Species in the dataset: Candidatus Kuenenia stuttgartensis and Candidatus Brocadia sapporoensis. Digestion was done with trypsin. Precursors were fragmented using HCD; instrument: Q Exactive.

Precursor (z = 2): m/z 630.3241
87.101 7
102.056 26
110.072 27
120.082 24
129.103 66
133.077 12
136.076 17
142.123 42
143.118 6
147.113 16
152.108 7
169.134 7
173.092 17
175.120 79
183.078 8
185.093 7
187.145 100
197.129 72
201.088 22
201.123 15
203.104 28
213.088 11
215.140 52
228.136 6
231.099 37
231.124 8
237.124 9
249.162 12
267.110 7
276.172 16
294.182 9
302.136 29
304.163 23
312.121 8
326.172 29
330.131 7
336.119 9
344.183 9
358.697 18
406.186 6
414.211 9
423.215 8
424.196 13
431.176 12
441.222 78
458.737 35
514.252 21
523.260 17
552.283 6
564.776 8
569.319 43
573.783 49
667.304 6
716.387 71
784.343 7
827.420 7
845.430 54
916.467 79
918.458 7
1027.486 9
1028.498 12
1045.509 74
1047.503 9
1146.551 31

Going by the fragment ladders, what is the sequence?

The 2+ precursor at m/z 630.3241 corresponds to a neutral mass of 1258.634 Da.

y series, reading in from the C-terminus, initial value water plus a proton (19.018):
y1 175.120: +156.102 = R
y2 304.163: +129.043 = E
y3 441.222: +137.059 = H
y4 569.319: +128.097 = K
y5 716.387: +147.068 = F
y6 845.430: +129.043 = E
y7 916.467: +71.037 = A
y8 1045.509: +129.042 = E
y9 1146.551: +101.042 = T
Beyond the last y ion, up to the whole peptide (MH+): 113.09 = L/I

Beginning at a proton (1.007), read the b ions from the N-terminus:
b2 215.140: +214.133 = a gap that could be L/I + T
b3 344.183: +129.043 = E

The peptide matched here is ITEAEFKHER; its mass is calculated as 1258.631 Da. The steps do not tell L from I, so the letters chosen there are not shown by the ladders.

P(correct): 0.99
Interpreted peaks:
- y1 +R, 175.120
- y2 +E, 304.163
- y3 +H, 441.222
- y4 +K, 569.319
- y5 +F, 716.387
- y5^2, 358.697
- y6 +E, 845.430
- y6^2, 423.215
- y7 +A, 916.467
- y7^2, 458.737
- y8 +E, 1045.509
- y8^2, 523.260
- y9 +T, 1146.551
- y9^2, 573.783
- b2 +IT, 215.140
- b3 +E, 344.183
- y3-NH3, 424.196
- y6-H2O, 827.420
- y6-H2O^2, 414.211
- y8-H2O^2, 514.252
- y9-H2O^2, 564.776
- b2-H2O, 197.129
- b3-H2O, 326.172
- a2, 187.145
- internal EA-CO, 173.092
- internal EA-H2O, 183.078
- internal EA, 201.088
- internal TE-CO, 203.104
- internal TE-H2O, 213.088
- internal TE, 231.099
- internal HE, 267.110
- internal FK, 276.172
- internal TEA, 302.136
- internal EAE-H2O, 312.121
- internal EAE, 330.131
- internal TEAE, 431.176
- immonium E, 102.056
- immonium H, 110.072
- immonium F, 120.082